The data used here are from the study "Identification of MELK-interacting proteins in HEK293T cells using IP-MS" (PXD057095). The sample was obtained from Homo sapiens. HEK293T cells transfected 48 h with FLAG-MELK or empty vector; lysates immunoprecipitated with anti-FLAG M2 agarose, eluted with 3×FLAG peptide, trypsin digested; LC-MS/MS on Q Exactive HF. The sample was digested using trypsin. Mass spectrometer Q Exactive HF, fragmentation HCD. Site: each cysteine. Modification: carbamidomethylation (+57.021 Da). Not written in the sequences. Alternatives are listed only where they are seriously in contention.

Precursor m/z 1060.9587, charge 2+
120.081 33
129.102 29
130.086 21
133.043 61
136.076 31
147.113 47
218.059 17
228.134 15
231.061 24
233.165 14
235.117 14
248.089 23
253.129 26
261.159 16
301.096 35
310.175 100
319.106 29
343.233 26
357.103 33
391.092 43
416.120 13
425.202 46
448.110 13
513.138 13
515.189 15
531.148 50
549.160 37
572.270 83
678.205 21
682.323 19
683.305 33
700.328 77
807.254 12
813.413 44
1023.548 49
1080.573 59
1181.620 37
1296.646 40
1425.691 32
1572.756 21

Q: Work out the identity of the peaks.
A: 120.081 is imm F, 129.102 is y1-H2O, 130.086 is y1-NH3, 133.043 is imm C(cam), 136.076 is imm Y, 147.113 is y1, 218.059 is internal-CG, 231.061 is b2, 301.096 is internal-CGT-H2O, 310.175 is y2, 319.106 is internal-CGT, 391.092 is b3, 425.202 is y3, 448.110 is b4, 531.148 is b5-H2O, 549.160 is b5, 572.270 is y4, 682.323 is y5-H2O, 683.305 is y5-NH3, 700.328 is y5, 807.254 is b7-H2O, 813.413 is y6, 1023.548 is y8, 1080.573 is y9, 1181.620 is y10, 1296.646 is y11, 1425.691 is y12, 1572.756 is y13

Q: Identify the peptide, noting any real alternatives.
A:
1. DDCGTFEDTGPLLQFDYK, probability 0.99

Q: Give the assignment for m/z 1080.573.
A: The peak at m/z 1080.573 belongs to y9, i.e. the last 9 residues (GPLLQFDYK), charge 1+.